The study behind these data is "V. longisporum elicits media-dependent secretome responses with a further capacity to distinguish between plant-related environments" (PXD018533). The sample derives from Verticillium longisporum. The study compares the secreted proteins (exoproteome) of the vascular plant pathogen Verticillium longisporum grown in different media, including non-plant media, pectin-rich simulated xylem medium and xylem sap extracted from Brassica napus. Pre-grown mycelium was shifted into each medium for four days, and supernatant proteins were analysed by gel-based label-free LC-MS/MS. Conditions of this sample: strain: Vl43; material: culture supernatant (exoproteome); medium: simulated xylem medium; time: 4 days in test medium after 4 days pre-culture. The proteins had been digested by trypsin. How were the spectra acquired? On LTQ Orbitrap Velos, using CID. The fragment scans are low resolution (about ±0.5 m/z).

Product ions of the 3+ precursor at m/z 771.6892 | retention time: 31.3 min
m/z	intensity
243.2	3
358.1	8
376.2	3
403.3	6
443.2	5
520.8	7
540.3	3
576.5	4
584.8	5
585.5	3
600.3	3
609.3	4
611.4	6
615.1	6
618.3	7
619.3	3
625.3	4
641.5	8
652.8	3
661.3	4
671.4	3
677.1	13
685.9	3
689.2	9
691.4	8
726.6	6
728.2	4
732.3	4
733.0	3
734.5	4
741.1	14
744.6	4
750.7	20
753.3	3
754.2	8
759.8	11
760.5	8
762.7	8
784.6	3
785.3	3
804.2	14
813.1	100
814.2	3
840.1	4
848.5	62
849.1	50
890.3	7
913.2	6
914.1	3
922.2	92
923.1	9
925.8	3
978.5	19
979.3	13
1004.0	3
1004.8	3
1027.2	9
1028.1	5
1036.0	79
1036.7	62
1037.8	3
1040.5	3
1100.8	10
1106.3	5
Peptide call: IEDLM(ox)AGSQALQDQADAHGGNR
Reliability: 99%
Not ruled out: n/a
PTMs: oxidation on M5
Molecular formula: C92H149N31O37S
Intensity explained: 60%
Backbone bonds with an ion: 14 of 21
Precursor neutral mass: 2312.046 Da
Fragment annotation: 403.3: y4, 540.3: y5, 611.4: y6, 1040.5: y10, 584.8: y11(2+), 641.5: y12(2+), 677.1: y13(2+), 741.1: y14(2+), 813.1: y16(2+), 848.5: y17(2+), 922.2: y18(2+), 978.5: y19(2+), 1036.0: y20(2+), 1100.8: y21(2+), 243.2: b2, 358.1: b3, 618.3: b5, 689.2: b6, 600.3: b5-18, 671.4: b6-18, 804.2: y16-18(2+) or y16-17(2+), 1027.2: y20-18(2+) or y20-17(2+), 619.3: b5 13C